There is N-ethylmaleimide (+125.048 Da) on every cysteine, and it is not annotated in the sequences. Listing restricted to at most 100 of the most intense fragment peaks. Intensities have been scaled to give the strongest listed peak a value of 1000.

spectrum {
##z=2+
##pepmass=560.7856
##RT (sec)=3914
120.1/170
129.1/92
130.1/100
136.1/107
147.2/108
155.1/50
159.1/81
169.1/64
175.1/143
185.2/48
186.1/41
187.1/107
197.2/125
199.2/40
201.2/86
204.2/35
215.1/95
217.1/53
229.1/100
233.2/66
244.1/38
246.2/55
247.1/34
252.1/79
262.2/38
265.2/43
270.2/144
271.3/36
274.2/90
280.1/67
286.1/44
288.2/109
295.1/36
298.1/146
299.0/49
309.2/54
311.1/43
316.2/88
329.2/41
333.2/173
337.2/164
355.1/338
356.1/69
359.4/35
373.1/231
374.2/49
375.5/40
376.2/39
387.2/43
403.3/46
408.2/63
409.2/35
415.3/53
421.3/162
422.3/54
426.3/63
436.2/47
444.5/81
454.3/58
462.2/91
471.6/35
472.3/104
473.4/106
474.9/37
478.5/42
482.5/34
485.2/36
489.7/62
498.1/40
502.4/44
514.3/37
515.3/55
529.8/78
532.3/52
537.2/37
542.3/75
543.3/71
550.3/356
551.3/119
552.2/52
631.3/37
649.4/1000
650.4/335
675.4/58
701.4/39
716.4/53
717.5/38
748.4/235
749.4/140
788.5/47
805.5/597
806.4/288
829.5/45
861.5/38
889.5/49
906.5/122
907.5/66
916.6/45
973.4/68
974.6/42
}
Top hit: [Acetyl]-DGTGVVEFVR
Estimated probability: 0.75
Other candidates: something else 0.25
Neutral mass: 1119.557 Da
Labelled peaks: 120.1 imm. F, 130.1 a1+, 175.1 y1+, 187.1 a2+, 197.2 b2-H2O+, 215.1 b2+, 274.2 y2+, 288.2 a3+, 298.1 b3-H2O+, 316.2 b3+, 355.1 b4-H2O+, 356.1 b4-H2O+ M+1, 373.1 b4+, 374.2 b4+ M+1, 421.3 y3+, 422.3 y3+ M+1, 472.3 b5+, 473.4 y9-H2O++, 532.3 y4-H2O+, 550.3 y4+, 551.3 y4+ M+1, 649.4 y5+, 650.4 y5+ M+1, 748.4 y6+, 749.4 y6+ M+1, 788.5 y7-NH3+, 805.5 y7+, 806.4 y7+ M+1, 829.5 b8-H2O+, 889.5 y8-NH3+, 906.5 y8+, 907.5 y8+ M+1

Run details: The study covers Homo sapiens and Mus musculus. The study asks whether disrupting selenocysteine metabolism upstream of GPX4 drives oxidative cell death, measuring protein S-cysteinylation. PSTK-knockout human HT-1080 cells and Txnrd1-knockout mouse Pfa1 cells were treated with or without buthionine sulfoximine to deplete glutathione, in the presence of liproxstatin-1, and cysteinylated, NEM-capped and unmodified cysteines were quantified in the same run. Recorded for this sample: extract: in-gel tryptic digest. Protein cleavage by trypsin. Acquired on Orbitrap Fusion Lumos with HCD. Fragment masses are of low resolution, good to about 0.5 m/z.